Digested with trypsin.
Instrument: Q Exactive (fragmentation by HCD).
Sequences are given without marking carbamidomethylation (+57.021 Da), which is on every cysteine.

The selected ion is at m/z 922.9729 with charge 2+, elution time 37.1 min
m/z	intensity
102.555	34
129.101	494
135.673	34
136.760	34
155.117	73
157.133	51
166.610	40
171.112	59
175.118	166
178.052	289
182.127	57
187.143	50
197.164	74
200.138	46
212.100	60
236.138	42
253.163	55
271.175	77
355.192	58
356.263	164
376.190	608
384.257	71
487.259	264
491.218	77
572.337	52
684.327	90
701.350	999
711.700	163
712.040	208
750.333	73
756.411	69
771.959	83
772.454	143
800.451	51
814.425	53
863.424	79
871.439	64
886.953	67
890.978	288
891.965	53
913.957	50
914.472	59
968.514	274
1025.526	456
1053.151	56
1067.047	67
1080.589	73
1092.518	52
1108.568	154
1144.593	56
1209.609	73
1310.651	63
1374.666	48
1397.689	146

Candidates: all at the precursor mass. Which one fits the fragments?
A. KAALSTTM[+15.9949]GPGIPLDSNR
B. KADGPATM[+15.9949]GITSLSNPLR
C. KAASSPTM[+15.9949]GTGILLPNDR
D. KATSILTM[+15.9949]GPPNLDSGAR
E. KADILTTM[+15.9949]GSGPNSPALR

The peptide is KAALSTTM[+15.9949]GPGIPLDSNR (A).

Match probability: 99%
Fragment matches:
- internal GI, 171.112
- y1, 175.118
- b2-H2O, 182.127
- b2, 200.138
- internal GPG, 212.100
- b3-H2O, 253.163
- b3, 271.175
- a4, 356.263
- y3, 376.190
- b4, 384.257
- y4, 491.218
- b6, 572.337
- y6-NH3, 684.327
- y6, 701.350
- y7, 814.425
- prec-CH4SO^2, 890.978
- prec-H2O^2, 913.957
- prec-NH3^2, 914.472
- y9, 968.514
- y10, 1025.526
- b12-CH4SO, 1080.589
- y11-CH4SO, 1108.568
- b12, 1144.593
- y12-CH4SO, 1209.609
- y13, 1374.666
- y14-CH4SO, 1397.689